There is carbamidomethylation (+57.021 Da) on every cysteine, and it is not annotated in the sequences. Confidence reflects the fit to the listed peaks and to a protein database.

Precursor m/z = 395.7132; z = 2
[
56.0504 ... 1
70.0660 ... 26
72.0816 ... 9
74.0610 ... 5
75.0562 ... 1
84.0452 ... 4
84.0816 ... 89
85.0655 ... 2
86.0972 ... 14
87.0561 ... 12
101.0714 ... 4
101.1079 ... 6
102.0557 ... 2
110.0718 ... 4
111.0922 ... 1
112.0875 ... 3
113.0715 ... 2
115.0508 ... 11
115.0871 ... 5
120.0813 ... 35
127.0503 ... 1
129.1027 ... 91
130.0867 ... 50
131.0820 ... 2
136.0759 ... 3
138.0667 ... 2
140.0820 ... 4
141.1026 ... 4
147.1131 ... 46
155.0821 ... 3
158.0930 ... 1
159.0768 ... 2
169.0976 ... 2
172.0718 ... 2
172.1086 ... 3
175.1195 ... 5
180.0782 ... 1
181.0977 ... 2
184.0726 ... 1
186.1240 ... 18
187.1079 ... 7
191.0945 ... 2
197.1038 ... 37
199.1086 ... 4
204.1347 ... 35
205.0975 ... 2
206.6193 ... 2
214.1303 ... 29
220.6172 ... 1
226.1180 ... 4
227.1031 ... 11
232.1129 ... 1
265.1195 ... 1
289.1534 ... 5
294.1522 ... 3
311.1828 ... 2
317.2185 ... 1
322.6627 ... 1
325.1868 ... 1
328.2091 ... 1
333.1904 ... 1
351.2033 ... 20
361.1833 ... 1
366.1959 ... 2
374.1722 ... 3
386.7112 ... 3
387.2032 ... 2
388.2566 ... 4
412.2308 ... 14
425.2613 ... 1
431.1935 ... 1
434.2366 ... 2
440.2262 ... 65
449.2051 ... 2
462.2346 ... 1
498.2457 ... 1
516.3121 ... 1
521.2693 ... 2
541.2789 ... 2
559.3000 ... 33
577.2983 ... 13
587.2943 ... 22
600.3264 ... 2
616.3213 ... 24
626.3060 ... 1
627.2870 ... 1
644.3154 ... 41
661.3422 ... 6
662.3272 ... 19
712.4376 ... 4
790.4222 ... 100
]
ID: GRPEFGK, 95%
Modified residues: none | Precursor error: -1.9 ppm | Protein match: Transcription termination factor Rho (rho, A0ABY3YY75) | Position in protein: 384-390 | Measured neutral mass: 789.412 Da
Ions assigned: 70.0660 imm(P), 84.0452 imm(E-H2O), 84.0816 imm(K-NH3), 101.1079 imm(K), 102.0557 imm(E), 112.0875 imm(R-NH3), 120.0813 imm(F), 129.1027 y1-H2O, 130.0867 y1-NH3, 147.1131 y1, 186.1240 y2-H2O, 187.1079 y2-NH3, 197.1038 b2-NH3, 199.1086 internal-PE-CO, 204.1347 y2, 205.0975 internal-FG, 214.1303 b2, 220.6172 b4²⁺, 227.1031 internal-PE, 232.1129 y4-NH3²⁺, 289.1534 y5²⁺, 294.1522 b5²⁺, 311.1828 b3, 322.6627 b6²⁺, 333.1904 y3-H2O, 351.2033 y3, 374.1722 internal-PEF, 386.7112 precursor-H2O²⁺, 387.2032 precursor-NH3²⁺, 412.2308 a4, 431.1935 internal-PEFG, 440.2262 b4, 462.2346 y4-H2O, 559.3000 a5, 577.2983 y5, 587.2943 b5, 616.3213 a6, 626.3060 b6-H2O, 627.2870 b6-NH3, 644.3154 b6, 790.4222 precursor

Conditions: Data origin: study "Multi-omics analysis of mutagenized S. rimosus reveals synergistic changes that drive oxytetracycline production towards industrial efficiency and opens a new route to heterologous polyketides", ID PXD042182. The origin of the sample is Streptomyces rimosus subsp. rimosus. Protease for the digest: trypsin. The mass spectrometer used for acquisition was Q Exactive HF. Note that fragments of known charge are reported as if singly charged.